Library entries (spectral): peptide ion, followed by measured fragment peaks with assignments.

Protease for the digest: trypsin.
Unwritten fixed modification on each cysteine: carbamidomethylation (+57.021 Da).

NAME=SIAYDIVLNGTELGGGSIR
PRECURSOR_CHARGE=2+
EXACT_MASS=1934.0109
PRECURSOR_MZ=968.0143
m/z	abundance	label
120.081	14.0
129.102	18.2
136.075	26.3	Imm-Y
159.092	8.3
173.128	27.2	a2
175.118	15.3	y1
201.123	41.5	b2
207.112	7.8
213.159	7.2	internal IV
254.149	7.8	b3-H2O
272.160	37.8	b3
341.181	7.3
350.133	38.0	internal AYD
369.176	7.4
392.181	7.4	internal YDI
435.223	12.0	b4
463.218	16.2	internal IAYD
489.276	9.3	y5
532.239	38.6	b5-H2O
546.298	27.4	y6
550.249	21.9	b5
562.286	8.6
631.307	7.1
645.323	20.0	b6-H2O
659.382	24.2	y7
663.333	11.8	b6
744.393	9.2	b7-H2O
762.409	8.2
788.426	14.5	y8
889.474	17.4	y9
946.493	62.3	y10
1043.510	14.2	y11-NH3
1060.535	81.2	y11
1156.600	15.2	y12-NH3
1173.620	100.0	y12
1255.669	9.2	y13-NH3
1272.688	66.1	y13
1385.776	18.9	y14
1407.664	7.6
1500.797	19.3	y15
Assignment confidence: near certain, 99%

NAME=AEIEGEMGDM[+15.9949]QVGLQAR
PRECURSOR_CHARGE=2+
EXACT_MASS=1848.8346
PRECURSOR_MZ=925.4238
m/z	abundance	label
147.113	11.4
173.092	11.5	a2
175.118	18.9	y1
201.087	72.9	b2
243.133	22.4	internal EI
246.156	20.6	y2
262.084	12.0
313.186	20.3	internal LQA
314.170	17.9	b3
338.116	12.1
374.214	20.2	y3
377.180	12.9
450.201	19.2
476.250	12.3
516.191	17.6
544.319	100.0	y5
551.225	16.0
643.388	15.6	y6
707.206	15.0
749.855	16.3
750.361	99.3
771.447	15.3	y7
890.284	13.6
918.479	21.5	y8
969.502	12.7
1026.526	57.7	y10-CH4SO
1090.529	60.9	y10
1157.568	13.0	y11-CH4SO
1221.567	54.4	y11
1343.632	38.6	y13-CH4SO
1407.626	42.8	y13
1410.630	16.7
1536.666	17.7	y14
Assignment confidence: near certain, 99%

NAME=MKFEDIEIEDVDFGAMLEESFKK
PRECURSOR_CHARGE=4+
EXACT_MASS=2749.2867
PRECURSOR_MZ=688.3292
m/z	abundance	label
102.055	42.6	Imm-E
120.081	87.5	Imm-F
129.102	91.7	y1-H2O
136.076	41.1
147.112	33.9	y1
187.107	44.4	internal DV-CO
200.139	34.6
201.123	24.3
215.102	29.8	internal DV
215.139	43.2	internal IE-CO
235.107	75.7	internal SF
243.133	40.3	internal IE
245.076	34.0	internal ED
251.102	62.0
263.102	26.9	internal DF
279.097	33.7
320.123	22.5	internal DFG
330.129	30.0	internal DVD
358.159	39.0	internal EDI
392.144	30.5	internal FED
638.349	25.0	y5
643.825	37.3	y11^2
651.279	44.7	b5
701.337	45.9	y12^2
750.875	22.7	y13^2
751.376	23.2	y13^2 13C
764.363	40.8	b6
767.387	55.4	y6
787.391	29.2
808.386	37.5	y14^2
872.903	28.0	y15^2
880.474	59.6	y7
893.406	89.2	b7
1011.515	49.5	y8
1046.547	27.5
1082.551	31.6	y9
1139.575	100.0	y10
1286.637	36.7	y11
1306.701	27.5
1401.669	35.6	y12
Assignment confidence: near certain, 99%

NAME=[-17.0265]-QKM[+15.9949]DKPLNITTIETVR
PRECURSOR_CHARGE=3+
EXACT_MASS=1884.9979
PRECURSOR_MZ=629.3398
m/z	abundance	label
120.081	14.5
129.102	30.4
136.076	4.7
159.113	6.5
175.118	12.9	y1
183.149	6.2
187.144	13.1	internal IT-CO
197.128	13.6	internal IT-H2O
200.139	13.2
214.154	6.3
215.139	12.6	internal IT
215.943	27.5
226.118	17.1
277.118	4.6
339.166	11.4
339.202	6.4
375.235	16.7	y3
406.721	4.9
469.224	17.9	b8-NH3^2
477.738	6.1	b8^2
504.279	48.9	y4
509.925	5.0
520.284	19.2
538.243	5.4
538.745	6.5
617.365	27.7	y5
622.643	11.8
624.318	5.7
651.831	4.7
718.409	78.8	y6
772.476	4.8
796.501	5.4
801.443	5.3	y7-H2O
819.456	100.0	y7
932.537	18.4	y8
954.463	13.3	b8
1031.502	11.7
1046.582	6.5	y9
1075.479	10.9
1189.570	5.1
Assignment confidence: near certain, 99%